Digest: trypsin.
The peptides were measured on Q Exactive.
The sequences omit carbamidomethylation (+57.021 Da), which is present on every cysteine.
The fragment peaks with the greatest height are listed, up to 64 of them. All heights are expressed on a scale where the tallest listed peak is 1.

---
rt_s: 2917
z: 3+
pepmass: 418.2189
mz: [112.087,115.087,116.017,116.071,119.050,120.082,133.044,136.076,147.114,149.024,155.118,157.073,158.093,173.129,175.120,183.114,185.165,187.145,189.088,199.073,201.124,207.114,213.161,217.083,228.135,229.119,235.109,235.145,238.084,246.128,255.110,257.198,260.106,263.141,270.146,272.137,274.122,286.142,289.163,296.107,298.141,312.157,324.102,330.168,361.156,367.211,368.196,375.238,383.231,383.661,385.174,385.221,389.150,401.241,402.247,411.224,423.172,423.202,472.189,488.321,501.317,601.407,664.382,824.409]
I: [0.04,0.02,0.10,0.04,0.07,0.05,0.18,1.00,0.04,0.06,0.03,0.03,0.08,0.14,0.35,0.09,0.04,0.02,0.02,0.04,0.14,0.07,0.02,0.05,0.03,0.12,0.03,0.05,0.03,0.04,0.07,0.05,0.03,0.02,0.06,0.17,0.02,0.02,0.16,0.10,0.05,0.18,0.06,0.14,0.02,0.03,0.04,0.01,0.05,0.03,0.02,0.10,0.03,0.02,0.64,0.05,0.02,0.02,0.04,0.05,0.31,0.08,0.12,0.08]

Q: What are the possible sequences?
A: {"LDTVCYVLNR": "99%"}

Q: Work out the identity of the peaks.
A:
ion	m/z
imm R-NH3	112.087
imm C(cam)	133.044
imm Y	136.076
y1-NH3	158.093
y1	175.120
int VL-CO	185.165
int DT-CO	189.088
int DT-H2O	199.073
a2	201.124
int VL	213.161
int DT	217.083
int LN	228.135
b2	229.119
int YV-CO	235.145
int VC	260.106
int YV	263.141
y2-NH3	272.137
y2	289.163
int CY-CO	296.107
b3-H2O	312.157
int CY	324.102
b3	330.168
int TVC	361.156
y3-NH3	385.221
y3	402.247
b4-H2O	411.224
int VCY	423.172
y4	501.317
y5	664.382
y6	824.409